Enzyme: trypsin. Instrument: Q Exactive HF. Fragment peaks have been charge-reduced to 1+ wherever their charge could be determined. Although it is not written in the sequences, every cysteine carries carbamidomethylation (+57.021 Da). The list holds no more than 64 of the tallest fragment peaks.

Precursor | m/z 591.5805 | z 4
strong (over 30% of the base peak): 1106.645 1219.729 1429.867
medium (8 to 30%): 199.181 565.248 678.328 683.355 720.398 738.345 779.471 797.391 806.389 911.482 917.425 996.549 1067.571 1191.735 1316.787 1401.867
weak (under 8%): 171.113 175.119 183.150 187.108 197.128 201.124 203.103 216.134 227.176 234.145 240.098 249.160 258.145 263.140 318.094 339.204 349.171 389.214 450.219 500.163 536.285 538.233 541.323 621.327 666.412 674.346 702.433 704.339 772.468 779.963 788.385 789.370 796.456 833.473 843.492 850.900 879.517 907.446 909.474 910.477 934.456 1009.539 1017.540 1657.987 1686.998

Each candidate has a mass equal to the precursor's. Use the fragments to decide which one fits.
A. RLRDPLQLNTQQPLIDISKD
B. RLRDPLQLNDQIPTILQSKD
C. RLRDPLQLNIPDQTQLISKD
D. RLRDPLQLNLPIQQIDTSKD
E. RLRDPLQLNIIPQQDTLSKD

Option: D; peptide: RLRDPLQLNLPIQQIDTSKD.

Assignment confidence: near certain
Fragment ions: 216.13 int(SK), 339.20 int(PLQ), 349.17 y3+, 450.22 y4+, 541.32 b4+, 565.25 y5+, 678.33 y6+, 779.47 b13++, 788.39 y7-H2O+, 789.37 y7-NH3+, 806.39 y7+, 843.49 b14++, 879.52 b7+, 917.43 y8-NH3+, 934.46 y8+, 1106.65 b9+, 1191.74 a10+, 1219.73 b10+, 1316.79 b11+, 1401.87 a12+, 1429.87 b12+